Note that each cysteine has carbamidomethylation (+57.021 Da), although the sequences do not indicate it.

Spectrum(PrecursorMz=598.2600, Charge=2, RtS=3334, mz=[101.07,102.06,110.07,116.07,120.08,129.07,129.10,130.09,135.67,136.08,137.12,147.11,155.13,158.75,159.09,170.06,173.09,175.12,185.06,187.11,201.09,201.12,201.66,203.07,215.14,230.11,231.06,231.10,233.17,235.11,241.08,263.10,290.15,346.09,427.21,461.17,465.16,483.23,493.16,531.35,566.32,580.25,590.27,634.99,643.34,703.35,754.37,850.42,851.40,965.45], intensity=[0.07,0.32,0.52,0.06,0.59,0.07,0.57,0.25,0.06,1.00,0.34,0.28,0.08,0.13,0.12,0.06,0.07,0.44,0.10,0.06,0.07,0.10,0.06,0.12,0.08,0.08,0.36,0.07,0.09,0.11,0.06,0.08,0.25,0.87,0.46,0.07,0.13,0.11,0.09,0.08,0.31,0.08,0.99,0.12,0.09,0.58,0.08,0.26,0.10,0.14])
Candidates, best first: {"DN[Deamidated]DFIYHDR": "90%"}
PTMs: deamidation on N2; Calculated mass: 1194.4942 Da; Precursor error: +9.4 ppm; Source protein: Programmed cell death 6-interacting protein (PDCD6IP, Q8WUM4); Residues: 314-322; Protein's organism: Homo sapiens; Precursor neutral mass: 1194.505 Da
Peak assignments: 136.08 [imm Y], 590.27 [y4], 346.09 [b3], 120.08 [imm F], 703.35 [y5], 110.07 [imm H], 427.21 [y3], 175.12 [y1], 231.06 [b2], 850.42 [y6], 290.15 [y2], 965.45 [y7], 465.16 [a4], 203.07 [a2], 235.11 [int DF-CO], 483.23 [y7(2+)], 493.16 [b4], 263.10 [int DF]

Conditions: The material is from Homo sapiens. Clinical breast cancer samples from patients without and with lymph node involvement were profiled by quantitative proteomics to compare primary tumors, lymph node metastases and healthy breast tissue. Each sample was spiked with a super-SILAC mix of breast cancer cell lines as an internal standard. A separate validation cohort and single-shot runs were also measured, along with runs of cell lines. The proteins were cleaved with trypsin. These are HCD spectra.